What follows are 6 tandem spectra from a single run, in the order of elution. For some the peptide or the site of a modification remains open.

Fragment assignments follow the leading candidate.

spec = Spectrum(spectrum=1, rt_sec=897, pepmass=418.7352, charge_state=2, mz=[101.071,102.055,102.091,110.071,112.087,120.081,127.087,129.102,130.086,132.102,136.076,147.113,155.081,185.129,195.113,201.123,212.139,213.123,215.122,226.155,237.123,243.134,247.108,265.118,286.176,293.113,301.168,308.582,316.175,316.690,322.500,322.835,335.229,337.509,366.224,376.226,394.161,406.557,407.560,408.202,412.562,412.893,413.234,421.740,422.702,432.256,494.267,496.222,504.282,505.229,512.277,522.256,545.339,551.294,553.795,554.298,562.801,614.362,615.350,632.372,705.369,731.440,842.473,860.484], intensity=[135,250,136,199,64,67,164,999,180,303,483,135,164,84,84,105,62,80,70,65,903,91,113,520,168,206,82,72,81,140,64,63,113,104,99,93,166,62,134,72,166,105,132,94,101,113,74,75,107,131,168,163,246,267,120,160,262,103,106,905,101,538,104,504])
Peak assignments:
ion	m/z
a2+	127.087
y1+	132.102
b2+	155.081
y3+	286.176
b6+	494.267
b7+	551.294
y7+	554.298
b9+	705.369
Peptide call: GPKPGGGPGL
ID confidence: likely, 75%
Likely interfering peptide: KTYEVSLREK (3+), giving y1+ 147.113, y3+ 432.256, b4+ 522.256, y4+ 545.339, y5+ 632.372, y6+ 731.440, y7+ 860.484

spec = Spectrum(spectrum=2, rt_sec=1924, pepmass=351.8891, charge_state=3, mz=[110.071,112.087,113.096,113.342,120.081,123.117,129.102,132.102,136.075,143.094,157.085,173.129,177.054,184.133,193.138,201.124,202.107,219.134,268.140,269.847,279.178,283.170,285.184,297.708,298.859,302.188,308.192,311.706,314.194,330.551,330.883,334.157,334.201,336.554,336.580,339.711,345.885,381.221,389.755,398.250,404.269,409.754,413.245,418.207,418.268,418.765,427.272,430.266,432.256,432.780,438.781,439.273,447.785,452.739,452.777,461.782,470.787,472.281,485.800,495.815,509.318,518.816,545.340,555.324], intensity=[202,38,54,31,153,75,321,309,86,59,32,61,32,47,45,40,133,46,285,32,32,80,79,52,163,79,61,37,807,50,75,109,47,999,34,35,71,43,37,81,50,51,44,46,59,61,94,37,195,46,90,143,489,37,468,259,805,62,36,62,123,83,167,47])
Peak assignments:
ion	m/z
imm R-NH3	112.087
y1+	132.102
y2-H2O+	201.124
y2+	219.134
precursor-H2O+++	345.885
b3+	381.221
b6++	389.755
b7-NH3++	409.754
b7++	418.268
b8-H2O++	452.777
b8++	461.782
b4+	509.318
y5+	545.340
Peptide call: (pyro)-QLRKRLGSL
ID confidence: probable, 85%
Monoisotopic mass: 1052.6455 Da
Taxon: Homo sapiens

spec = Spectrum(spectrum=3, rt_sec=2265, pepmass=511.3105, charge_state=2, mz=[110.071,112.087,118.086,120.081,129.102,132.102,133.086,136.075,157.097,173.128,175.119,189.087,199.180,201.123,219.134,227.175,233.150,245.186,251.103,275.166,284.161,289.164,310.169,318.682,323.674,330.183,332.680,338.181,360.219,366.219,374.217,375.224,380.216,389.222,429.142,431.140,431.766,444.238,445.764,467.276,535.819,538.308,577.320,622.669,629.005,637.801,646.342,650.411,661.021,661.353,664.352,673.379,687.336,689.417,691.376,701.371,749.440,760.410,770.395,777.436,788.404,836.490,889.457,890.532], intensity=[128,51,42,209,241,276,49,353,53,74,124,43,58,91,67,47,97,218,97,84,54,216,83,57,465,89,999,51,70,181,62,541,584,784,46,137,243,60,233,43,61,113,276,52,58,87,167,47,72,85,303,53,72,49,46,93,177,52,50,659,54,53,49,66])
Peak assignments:
ion	m/z
imm H	110.071
imm R-NH3	112.087
y1+	132.102
a2+	157.097
internal SL-CO	173.128
internal SL	201.123
y2-H2O+	227.175
y2+	245.186
b5++	289.164
b6-H2O++	323.674
b6++	332.680
internal HSL	338.181
b7-H2O++	380.216
b7++	389.222
b8++	445.764
b5+	577.320
b6-H2O+	646.342
b6+	664.352
a7+	749.440
b7-NH3+	760.410
b7+	777.436
Peptide call: SPRVHSLIL
ID confidence: probable, 85%
Monoisotopic mass: 1020.6080 Da
Taxon: Homo sapiens

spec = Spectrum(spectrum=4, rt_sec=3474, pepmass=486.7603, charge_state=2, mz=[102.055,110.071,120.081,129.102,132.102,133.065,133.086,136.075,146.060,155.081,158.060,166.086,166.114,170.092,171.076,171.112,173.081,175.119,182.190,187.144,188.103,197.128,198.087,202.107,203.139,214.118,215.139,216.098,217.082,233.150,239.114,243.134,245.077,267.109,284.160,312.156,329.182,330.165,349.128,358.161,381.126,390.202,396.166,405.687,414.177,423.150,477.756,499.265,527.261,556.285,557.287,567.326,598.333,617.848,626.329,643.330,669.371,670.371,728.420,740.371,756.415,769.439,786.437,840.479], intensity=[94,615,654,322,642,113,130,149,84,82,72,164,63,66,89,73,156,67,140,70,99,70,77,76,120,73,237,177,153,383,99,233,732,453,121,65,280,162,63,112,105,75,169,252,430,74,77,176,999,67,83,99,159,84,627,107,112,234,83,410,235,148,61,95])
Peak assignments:
ion	m/z
imm E	102.055
imm H	110.071
imm F	120.081
y1+	132.102
internal NT-CO	188.103
internal NT-H2O	198.087
internal VN	214.118
y2-H2O+	215.139
internal NT	216.098
y2+	233.150
a2+	239.114
b2+	267.109
y3-H2O+	329.182
y3-NH3+	330.165
internal EFL	390.202
b3-H2O+	396.166
b3+	414.177
precursor-H2O++	477.756
a4+	499.265
b4+	527.261
a5+	598.333
b5+	626.329
b6+	740.371
Peptide call: HEFLVNTL
ID confidence: probable, 95%
Monoisotopic mass: 971.5076 Da

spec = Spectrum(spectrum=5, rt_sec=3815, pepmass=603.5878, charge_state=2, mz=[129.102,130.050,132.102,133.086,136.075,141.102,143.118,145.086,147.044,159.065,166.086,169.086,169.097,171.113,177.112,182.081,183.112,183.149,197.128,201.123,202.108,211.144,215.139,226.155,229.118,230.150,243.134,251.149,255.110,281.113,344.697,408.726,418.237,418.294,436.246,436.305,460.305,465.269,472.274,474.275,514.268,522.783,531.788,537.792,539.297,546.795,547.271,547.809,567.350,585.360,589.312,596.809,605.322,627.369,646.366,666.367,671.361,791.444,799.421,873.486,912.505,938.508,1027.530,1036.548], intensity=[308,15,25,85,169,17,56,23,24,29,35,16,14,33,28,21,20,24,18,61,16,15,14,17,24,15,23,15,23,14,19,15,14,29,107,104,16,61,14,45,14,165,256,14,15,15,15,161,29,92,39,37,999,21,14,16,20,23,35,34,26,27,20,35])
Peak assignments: none
Peptide call: no confident match

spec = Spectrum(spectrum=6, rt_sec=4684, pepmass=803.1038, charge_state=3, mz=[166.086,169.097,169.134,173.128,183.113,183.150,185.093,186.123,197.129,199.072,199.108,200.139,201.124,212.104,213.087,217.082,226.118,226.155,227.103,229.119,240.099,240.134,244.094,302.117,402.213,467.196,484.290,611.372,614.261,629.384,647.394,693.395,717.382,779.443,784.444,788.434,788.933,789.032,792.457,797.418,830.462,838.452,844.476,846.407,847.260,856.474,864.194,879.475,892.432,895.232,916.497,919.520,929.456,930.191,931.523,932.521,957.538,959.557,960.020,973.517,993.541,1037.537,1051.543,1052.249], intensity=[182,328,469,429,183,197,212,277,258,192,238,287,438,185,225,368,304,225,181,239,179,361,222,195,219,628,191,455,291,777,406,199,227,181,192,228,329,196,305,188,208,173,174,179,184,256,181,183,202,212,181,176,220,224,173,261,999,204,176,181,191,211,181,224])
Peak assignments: none
Peptide call: unassigned

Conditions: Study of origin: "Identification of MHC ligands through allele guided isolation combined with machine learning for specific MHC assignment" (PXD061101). In terms of species, the sample is from Homo sapiens. The study tests how the acetonitrile concentration used to elute MHC class I ligands from C18 cartridges changes which ligands are recovered, including modified peptides and allele-specific ligands. Immunoprecipitated MHC eluates from one cell line lysate were split and eluted with 5%, 20%, 35%, 50% acetonitrile or a sequential mix. The data also support a new MHC class I ligand prediction algorithm. Sample conditions: strain: LP-1; material: cell line MHC class I immunopeptides; extract: 35% acetonitrile C18 elution. Digestion enzyme: none used. Data were collected with HCD fragmentation on Q Exactive.